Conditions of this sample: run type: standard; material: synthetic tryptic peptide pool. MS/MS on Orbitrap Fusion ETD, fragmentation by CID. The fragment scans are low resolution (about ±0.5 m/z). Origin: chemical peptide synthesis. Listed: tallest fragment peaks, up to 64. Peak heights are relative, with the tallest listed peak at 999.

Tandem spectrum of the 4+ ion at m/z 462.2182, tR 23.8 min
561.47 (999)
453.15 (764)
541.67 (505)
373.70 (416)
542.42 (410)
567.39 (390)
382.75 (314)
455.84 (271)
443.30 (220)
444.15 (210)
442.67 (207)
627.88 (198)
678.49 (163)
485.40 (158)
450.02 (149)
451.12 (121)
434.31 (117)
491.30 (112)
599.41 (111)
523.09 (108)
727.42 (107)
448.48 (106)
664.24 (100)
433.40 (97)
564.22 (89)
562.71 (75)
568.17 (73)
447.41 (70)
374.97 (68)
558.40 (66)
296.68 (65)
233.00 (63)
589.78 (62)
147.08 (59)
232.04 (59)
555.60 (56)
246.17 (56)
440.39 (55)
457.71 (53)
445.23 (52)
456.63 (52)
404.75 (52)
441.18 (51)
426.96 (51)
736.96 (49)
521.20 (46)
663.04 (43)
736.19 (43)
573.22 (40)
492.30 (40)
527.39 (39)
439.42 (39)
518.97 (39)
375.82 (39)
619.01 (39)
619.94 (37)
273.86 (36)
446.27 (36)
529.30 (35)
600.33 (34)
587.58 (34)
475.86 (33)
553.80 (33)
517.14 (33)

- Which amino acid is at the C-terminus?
  It is lysine (K).

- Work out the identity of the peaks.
  y1 at 147.08; y8²⁺ at 541.67; y10²⁺ at 627.88; y11²⁺ at 678.49; b7²⁺ at 382.75; b11³⁺ at 448.48; b14³⁺ at 567.39; b7-H2O²⁺ at 373.70; b12-H2O²⁺ at 727.42; a5 at 564.22; b4 or b12³⁺ at 491.30

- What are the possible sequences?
  ESHHTGDFRFQEIDK (0.99)

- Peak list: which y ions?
  y1, y8, y10 and y11.

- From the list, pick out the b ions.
  b7, b11 and b14.

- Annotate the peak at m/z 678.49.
  m/z 678.49 is assigned as y11²⁺, that is, the last 11 residues (TGDFRFQEIDK), charge 2+.